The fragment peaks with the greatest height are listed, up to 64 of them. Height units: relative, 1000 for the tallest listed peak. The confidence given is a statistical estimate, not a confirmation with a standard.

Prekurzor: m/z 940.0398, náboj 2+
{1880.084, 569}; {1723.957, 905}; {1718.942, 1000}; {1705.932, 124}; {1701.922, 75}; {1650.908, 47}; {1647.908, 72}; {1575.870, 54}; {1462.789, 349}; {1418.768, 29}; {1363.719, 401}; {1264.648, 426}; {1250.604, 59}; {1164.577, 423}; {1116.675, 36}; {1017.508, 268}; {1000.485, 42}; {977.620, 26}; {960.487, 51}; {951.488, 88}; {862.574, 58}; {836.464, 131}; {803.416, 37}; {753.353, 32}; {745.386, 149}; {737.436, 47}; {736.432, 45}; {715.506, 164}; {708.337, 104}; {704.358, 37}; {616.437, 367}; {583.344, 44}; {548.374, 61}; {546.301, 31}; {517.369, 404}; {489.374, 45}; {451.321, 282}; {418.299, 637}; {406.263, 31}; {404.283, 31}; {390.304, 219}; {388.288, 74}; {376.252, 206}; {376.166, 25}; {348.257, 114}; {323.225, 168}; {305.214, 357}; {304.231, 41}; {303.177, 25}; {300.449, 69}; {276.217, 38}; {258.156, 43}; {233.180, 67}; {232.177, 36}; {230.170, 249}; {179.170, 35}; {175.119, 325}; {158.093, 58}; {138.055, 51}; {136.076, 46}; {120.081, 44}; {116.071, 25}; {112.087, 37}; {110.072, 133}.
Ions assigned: 175.119: y1 +R | 546.301: y6 | 960.487: y11 | 1017.508: y12 +G | 1164.577: y13 +F | 418.299: b1 +[TMTpro]-L | 517.369: b2 +V | 616.437: b3 +V | 715.506: b4 +V | 862.574: b5 +F | 158.093: y1-NH3 | 1000.485: y12-NH3 | 1116.675: b9-H2O | 390.304: a1 | 489.374: a2 | 112.087: imm(R-NH3) | 120.081: imm(F) | 305.214: intact tag
Candidate: [TMTpro]-LVVVFGGTGAQGGSVAR (0.99)
Formula: C77[13C]7H140N22[15N]2O24 | Calculated mass: 1878.0648 Da | Mass error: +0.1 ppm | Intensity explained: 35% | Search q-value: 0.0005 | Protein: NmrA-like family domain-containing protein 1 (NMRAL1, Q9HBL8)

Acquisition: Organism: Homo sapiens. The study seeks molecular signatures of myocardial recovery (reverse remodeling) after left ventricular assist device support in heart failure. Paired pre- and post-LVAD myocardial samples from responders and non-responders, plus non-failing control hearts, were profiled by RNA-seq and TMT proteomics and phosphoproteomics, with follow-up in rodent cardiomyocytes and engineered heart tissues. The sample was digested using trypsin. Instrument used: Q Exactive HF-X. The software merged each recognised isotope cluster into one peak at charge 1.